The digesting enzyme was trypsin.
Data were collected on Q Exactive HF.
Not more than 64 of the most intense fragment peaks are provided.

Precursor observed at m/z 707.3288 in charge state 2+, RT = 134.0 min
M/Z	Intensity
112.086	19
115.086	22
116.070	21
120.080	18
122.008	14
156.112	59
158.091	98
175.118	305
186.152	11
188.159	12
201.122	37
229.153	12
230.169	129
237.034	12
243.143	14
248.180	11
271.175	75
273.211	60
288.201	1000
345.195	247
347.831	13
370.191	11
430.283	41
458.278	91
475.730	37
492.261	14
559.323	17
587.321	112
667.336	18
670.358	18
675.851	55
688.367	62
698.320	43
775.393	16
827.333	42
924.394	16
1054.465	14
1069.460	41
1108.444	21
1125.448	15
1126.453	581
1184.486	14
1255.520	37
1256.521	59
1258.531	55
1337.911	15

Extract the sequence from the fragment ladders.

Given a precursor m/z of 707.3288 and a charge of 2+, the neutral mass equals 1412.643 Da.

Stepping through the y ions from the C-terminus, beginning from water plus a proton (19.018):
y1 175.118: +156.100 = R
y2 288.201: +113.083 = L/I
y? 827.333: +539.132 = an open gap
y? 1069.460: +242.127 = possibly E + L/I
Beyond the last y ion, up to the whole peptide (MH+): 344.19 = D with the terminal +229.16

Start at 1.007 (a proton) and follow the b series from the N-terminus:
b1 345.195: +344.188 = D with the terminal +229.16
b2 458.278: +113.083 = L/I
b3 587.321: +129.043 = E
b4 688.367: +101.046 = T
b5 775.393: +87.026 = S
b6 924.394: +149.001 = C(+45.99)
b8 1126.453: +202.059 = possibly A + M, or D + S
(MH+ - H2O) less the final b ion: 269.19 = possibly L/I + R

Result: (tmt)-DLETSC(mmts)[202.059 Da]LR, incomplete where a mass is shown. I and L are not distinguished.

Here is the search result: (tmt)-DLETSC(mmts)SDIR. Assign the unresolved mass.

The gap of 202.059 is SD, calculated 202.059.
The whole peptide comes to 1412.648 Da, against 1412.643 measured.

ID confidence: very strong
Fragment ions: 112.086 R-NH3 immonium | 158.091 y1-NH3 | 175.118 y1 | 230.169 cleaved tag | 237.034 int(SC(mmts)) | 271.175 y2-NH3 | 288.201 y2 | 345.195 b1 | 430.283 a2 | 458.278 b2 | 559.323 a3 | 587.321 b3 | 670.358 b4-H2O | 688.367 b4 | 698.320 prec-H2O(2+) | 775.393 b5 | 827.333 y7 | 924.394 b6 | 1069.460 y9 | 1108.444 b8-H2O | 1126.453 b8